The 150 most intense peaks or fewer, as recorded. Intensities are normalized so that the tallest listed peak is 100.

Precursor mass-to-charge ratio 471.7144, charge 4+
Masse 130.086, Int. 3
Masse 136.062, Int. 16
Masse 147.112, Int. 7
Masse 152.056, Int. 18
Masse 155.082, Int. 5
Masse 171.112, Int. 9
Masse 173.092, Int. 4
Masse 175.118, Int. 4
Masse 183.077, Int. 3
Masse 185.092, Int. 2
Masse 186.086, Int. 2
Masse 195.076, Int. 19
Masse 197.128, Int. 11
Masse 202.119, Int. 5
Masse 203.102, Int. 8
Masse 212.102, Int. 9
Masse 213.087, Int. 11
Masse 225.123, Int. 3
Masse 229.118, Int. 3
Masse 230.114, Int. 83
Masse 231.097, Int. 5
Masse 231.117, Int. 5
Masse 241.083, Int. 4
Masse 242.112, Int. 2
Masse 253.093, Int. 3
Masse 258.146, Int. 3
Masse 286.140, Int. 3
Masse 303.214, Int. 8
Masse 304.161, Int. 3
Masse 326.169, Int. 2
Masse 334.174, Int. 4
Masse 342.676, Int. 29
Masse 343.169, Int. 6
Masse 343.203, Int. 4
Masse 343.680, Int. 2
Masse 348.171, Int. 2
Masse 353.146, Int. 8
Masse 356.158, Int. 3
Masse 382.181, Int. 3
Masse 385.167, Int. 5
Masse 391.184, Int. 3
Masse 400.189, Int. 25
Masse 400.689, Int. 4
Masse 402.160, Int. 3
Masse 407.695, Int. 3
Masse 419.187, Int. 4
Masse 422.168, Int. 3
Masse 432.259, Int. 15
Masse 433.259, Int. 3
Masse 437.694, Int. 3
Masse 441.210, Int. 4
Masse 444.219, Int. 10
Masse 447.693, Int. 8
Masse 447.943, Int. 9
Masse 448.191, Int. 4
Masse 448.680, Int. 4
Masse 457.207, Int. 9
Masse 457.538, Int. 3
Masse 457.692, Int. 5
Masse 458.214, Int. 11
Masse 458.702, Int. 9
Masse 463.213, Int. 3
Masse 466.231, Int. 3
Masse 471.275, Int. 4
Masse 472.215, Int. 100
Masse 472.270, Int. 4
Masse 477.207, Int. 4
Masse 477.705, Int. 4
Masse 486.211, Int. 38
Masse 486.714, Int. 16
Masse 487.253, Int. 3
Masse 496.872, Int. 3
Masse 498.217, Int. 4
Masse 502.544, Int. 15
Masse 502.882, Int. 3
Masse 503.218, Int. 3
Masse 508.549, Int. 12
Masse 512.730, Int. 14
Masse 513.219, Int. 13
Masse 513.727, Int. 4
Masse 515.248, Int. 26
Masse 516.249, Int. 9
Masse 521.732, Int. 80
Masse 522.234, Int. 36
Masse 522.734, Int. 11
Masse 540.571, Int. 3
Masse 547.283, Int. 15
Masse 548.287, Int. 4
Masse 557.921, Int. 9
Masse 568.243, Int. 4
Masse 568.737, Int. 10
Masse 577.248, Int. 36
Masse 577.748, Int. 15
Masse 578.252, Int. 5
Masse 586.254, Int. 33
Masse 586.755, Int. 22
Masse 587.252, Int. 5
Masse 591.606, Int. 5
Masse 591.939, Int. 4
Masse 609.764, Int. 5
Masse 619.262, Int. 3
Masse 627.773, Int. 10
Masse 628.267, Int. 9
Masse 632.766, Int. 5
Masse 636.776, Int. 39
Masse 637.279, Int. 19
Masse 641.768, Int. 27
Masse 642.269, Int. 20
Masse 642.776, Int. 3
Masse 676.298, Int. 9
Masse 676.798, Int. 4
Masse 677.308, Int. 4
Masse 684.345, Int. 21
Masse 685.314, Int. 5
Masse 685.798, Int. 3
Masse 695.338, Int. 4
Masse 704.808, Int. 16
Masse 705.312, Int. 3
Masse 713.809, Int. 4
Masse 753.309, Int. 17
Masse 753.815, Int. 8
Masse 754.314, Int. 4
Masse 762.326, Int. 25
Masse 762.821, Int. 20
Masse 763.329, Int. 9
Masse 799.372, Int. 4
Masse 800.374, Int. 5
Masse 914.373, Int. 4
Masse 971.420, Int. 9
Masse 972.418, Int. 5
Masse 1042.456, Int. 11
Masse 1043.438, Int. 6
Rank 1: TQLDGPTEAGDDHDREK
How sure: 0.99
Modified residues: none
Molecular formula: C75H118N24O33
Calculated mass: 1882.8293 Da
Mass error: -0.4 ppm
Explained intensity: 64%
Backbone bonds with an ion: 14 of 16
Protein match: Polyketide cyclase (GPY51_03975, A0A6L9JJG7)
Taxon: Photorhabdus laumondii
Measured neutral mass: 1882.828 Da
Fragment assignments: b2 at 230.114, y9++ at 521.732, y11++ at 636.776, y8++ at 486.211, y10-H2O++ at 577.248, y9++ M+1 at 522.234, y10++ at 586.254, y5++ at 342.676, b5 at 515.248, y14-H2O++ at 762.326, y6++ at 400.189, y10++ M+1 at 586.755, y5 at 684.345, y14-H2O++ M+1 at 762.821, y11++ M+1 at 637.279, y13-H2O++ at 704.808, y8++ M+1 at 486.714, y4 at 547.283, y10-H2O++ M+1 at 577.748, y3 at 432.259, y9-H2O++ at 512.730, y9-NH3++ at 513.219, y9++ M+2 at 522.734, b2-NH3 at 213.087, y9 at 1042.456, y11-H2O++ at 627.773, b5 M+1 at 516.249, y8 at 971.420, y12-H2O++ at 676.298, y14-H2O++ M+2 at 763.329, y12+++ at 457.207, y11-NH3++ at 628.267, b2-H2O at 212.102, internal TE-CO at 203.102, y1 at 147.112, internal GPTE at 385.167, y10++ M+2 at 587.252, internal TE at 231.097, y10-H2O++ M+2 at 578.252, y7++ at 457.692, y12++ at 685.314, a2 at 202.119, y8 M+1 at 972.418, internal GP at 155.082, b2 M+1 at 231.117, y9-NH3++ M+1 at 513.727, y6 at 799.372, b5-NH3 at 498.217, b7-H2O at 695.338, y4 M+1 at 548.287, y6++ M+1 at 400.689, b3 at 343.203, y8-NH3++ at 477.705, y12-H2O++ M+2 at 677.308, y8-H2O++ at 477.207, y13++ at 713.809, y12-H2O++ M+1 at 676.798, y13-H2O++ M+1 at 705.312, internal DH at 253.093, y2-H2O at 258.146, y3 M+1 at 433.259, internal LDG at 286.140, y12+++ M+1 at 457.538, y1-NH3 at 130.086, a5 at 487.253, internal LD at 229.118, b3-NH3 at 326.169

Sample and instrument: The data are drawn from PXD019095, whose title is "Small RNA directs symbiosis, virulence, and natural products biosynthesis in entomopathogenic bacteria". Derived from Photorhabdus laumondii. Enzymatic digestion was performed using trypsin. MS used: Q Exactive.